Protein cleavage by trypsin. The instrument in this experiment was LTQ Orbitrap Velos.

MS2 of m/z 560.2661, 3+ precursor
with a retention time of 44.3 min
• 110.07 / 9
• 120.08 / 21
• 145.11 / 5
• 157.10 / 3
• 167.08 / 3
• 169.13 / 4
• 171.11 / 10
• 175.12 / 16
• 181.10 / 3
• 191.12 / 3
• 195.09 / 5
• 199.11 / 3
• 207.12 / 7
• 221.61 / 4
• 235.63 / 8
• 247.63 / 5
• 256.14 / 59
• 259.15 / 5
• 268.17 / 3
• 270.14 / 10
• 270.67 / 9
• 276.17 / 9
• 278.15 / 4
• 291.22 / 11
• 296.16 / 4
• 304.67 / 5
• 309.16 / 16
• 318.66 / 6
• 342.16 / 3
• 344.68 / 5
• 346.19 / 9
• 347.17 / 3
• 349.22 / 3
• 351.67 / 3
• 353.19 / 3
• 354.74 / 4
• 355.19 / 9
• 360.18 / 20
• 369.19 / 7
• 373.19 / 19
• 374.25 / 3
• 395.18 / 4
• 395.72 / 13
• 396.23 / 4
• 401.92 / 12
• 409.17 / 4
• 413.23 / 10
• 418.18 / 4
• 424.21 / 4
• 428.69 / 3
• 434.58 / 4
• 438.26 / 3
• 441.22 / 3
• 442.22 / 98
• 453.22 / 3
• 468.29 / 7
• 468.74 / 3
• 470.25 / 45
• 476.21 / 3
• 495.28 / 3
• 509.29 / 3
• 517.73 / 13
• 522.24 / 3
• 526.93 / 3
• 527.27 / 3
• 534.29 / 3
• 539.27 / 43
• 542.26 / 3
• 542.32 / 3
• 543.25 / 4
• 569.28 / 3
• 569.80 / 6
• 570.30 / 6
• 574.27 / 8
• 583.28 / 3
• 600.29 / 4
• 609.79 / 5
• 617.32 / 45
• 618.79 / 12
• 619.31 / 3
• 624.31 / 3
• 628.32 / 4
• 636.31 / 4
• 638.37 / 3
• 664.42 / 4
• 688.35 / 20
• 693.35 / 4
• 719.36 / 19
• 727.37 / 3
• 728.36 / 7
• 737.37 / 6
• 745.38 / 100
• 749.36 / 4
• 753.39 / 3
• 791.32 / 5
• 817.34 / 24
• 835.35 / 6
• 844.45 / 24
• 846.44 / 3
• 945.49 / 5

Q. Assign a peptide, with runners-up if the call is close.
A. (itraq4)-NNS(ph)PPTVGAFGHTR (99%)

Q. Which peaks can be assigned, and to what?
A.
imm H	110.07
imm F	120.08
whole tag	145.11
internal-VG	157.10
internal-PT-28	171.11
y_1	175.12
internal-PT-18	181.10
internal-GH	195.09
internal-PT	199.11
y_3(2+)	207.12
y_4(2+)	235.63
b_1	259.15
y_2	276.17
internal-PPT-18	278.15
internal-PPT	296.16
y_5(2+)	309.16
internal-FGH	342.16
y_6(2+)	344.68
internal-PTVG	355.19
b_2	373.19
y_3	413.23
b_3-98	442.22
y_4-17	453.22
y_4	470.25
b_4-98	539.27
y_11(2+)	570.30
y_5-17	600.29
y_5	617.32
y_6	688.35
y_7-18	727.37
y_7-17	728.36
b_6-98	737.37
y_7	745.38
b_6-18	817.34
b_6	835.35
y_8	844.45
y_9	945.49